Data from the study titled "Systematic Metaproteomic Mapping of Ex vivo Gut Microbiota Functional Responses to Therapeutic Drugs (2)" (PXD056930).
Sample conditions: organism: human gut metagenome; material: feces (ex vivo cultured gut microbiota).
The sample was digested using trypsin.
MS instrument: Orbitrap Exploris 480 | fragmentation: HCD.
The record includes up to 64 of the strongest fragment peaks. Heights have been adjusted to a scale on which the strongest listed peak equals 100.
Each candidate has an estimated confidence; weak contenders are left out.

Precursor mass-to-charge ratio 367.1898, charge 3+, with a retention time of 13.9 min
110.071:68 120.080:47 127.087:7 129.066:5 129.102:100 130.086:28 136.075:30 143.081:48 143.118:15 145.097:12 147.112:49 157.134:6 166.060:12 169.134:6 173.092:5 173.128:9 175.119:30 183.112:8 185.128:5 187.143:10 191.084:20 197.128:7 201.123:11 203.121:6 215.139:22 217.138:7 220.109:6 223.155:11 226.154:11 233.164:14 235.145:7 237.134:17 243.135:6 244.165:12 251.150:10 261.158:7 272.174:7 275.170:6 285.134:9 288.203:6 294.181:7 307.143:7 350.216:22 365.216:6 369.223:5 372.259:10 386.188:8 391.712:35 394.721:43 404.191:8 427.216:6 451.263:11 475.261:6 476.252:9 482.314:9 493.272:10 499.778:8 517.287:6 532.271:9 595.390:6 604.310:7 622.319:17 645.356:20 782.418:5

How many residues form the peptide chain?
It contains 10 residues.

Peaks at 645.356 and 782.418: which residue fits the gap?
The difference is 137.062, which corresponds to histidine (H), residue mass 137.059.

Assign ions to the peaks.
imm H 110.071
y1-H2O 129.102
y1-NH3 130.086
y1 147.112
a2 191.084
y2-NH3 201.123
y3 275.170
internal-VHI 350.216
y7^2+ 391.712
b7-H2O^2+ 404.191
y5 532.271
y6 645.356
y7 782.418

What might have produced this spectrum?
SMVHIEQGAK - very high

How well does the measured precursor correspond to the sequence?
-1.5 ppm, based on a calculated m/z of 367.1903.

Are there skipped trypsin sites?
There are none.

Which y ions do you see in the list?
y1, y3, y5, y6 and y7.